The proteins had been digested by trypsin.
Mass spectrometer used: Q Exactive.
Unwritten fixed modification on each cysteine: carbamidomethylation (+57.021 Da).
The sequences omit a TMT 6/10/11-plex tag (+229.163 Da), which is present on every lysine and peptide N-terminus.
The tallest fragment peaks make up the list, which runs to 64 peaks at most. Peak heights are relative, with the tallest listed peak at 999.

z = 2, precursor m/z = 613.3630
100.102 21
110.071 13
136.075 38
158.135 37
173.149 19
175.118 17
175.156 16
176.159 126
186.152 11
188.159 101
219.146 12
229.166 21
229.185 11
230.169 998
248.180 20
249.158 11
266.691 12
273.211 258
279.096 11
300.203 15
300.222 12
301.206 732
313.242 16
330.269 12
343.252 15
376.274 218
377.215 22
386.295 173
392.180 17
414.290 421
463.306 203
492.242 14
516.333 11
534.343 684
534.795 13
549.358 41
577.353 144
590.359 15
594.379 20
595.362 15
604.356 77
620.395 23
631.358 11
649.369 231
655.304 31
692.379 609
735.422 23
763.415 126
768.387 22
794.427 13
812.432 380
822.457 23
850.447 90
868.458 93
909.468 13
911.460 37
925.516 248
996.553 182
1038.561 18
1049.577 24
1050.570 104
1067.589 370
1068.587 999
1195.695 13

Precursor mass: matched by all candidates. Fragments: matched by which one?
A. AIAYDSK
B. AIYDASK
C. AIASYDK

It's B: AIYDASK. Ion types: b and y; matched: 8 for A, 12 for B and 7 for C.

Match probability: 99%
Marked peaks:
Y immonium	136.075
tag ion	230.169
a(1)	273.211
YD internal	279.096
b(1)	301.206
y(1)	376.274
a(2)	386.295
IYD internal	392.180
b(2)	414.290
y(2)	463.306
y(3)-H2O	516.333
y(3)	534.343
a(3)	549.358
b(3)	577.353
parent-H2O 2+	604.356
y(4)-H2O	631.358
y(4)	649.369
b(4)	692.379
a(5)	735.422
b(5)	763.415
y(5)-H2O	794.427
y(5)	812.432
a(6)	822.457
b(6)	850.447
y(6)	925.516